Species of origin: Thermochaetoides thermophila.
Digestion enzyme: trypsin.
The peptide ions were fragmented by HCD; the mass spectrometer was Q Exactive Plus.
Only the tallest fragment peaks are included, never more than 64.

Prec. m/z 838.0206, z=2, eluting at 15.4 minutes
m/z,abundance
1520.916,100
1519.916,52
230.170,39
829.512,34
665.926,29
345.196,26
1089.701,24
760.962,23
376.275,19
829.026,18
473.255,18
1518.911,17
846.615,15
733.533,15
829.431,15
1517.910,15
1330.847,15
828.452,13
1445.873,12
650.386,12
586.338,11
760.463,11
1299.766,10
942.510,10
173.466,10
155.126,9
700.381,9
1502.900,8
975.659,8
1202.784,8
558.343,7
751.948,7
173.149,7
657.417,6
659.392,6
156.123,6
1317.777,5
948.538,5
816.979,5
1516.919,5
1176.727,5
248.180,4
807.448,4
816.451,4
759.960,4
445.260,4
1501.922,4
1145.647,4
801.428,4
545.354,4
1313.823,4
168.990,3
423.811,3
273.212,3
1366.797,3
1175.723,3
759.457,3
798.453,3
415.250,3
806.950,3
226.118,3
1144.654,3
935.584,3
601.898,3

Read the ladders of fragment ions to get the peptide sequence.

Neutral mass 1674.027 Da (precursor m/z 838.0206, 2+).

y ladder, read from the C-terminal end, beginning with water plus a proton (19.018):
y1 376.275: +357.257 = K(+229.16)
y2 733.533: +357.258 = K(+229.16)
y3 846.615: +113.082 = L/I
y4 975.659: +129.044 = E
y5 1089.701: +114.042 = N
y6 1202.784: +113.083 = L/I
y7 1330.847: +128.063 = Q
What remains between the final y ion and the whole peptide (MH+)? 344.19 = D with the terminal +229.16

From the N-terminus, the b series, with one proton (1.007) as its origin:
b1 345.196: +344.189 = D with the terminal +229.16
b2 473.255: +128.059 = Q
b3 586.338: +113.083 = L/I
b4 700.381: +114.043 = N
b5 829.431: +129.050 = E
b6 942.510: +113.079 = L/I
b7 1299.766: +357.256 = K(+229.16)
What remains between the final b ion and the whole peptide (MH+, less water)? 357.26 = K(+229.16)

The matched peptide is [TMT6plex]-DQINELK[TMT6plex]K[TMT6plex], calculated mass 1674.028 Da. The ladders do not distinguish L from I.

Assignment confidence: 99%
Fragment assignments:
230.17: intact tag
345.20: b1
376.28: y1
445.26: a2
473.26: b2
545.35: y5++
558.34: a3
586.34: b3
601.90: y6++
650.39: b7++
657.42: y7-NH3++
665.93: y7++
700.38: b4
733.53: y2
801.43: a5
829.43: b5
829.51: parent-NH3++
846.62: y3
942.51: b6
975.66: y4
1089.70: y5
1202.78: y6
1299.77: b7
1313.82: y7-NH3
1330.85: y7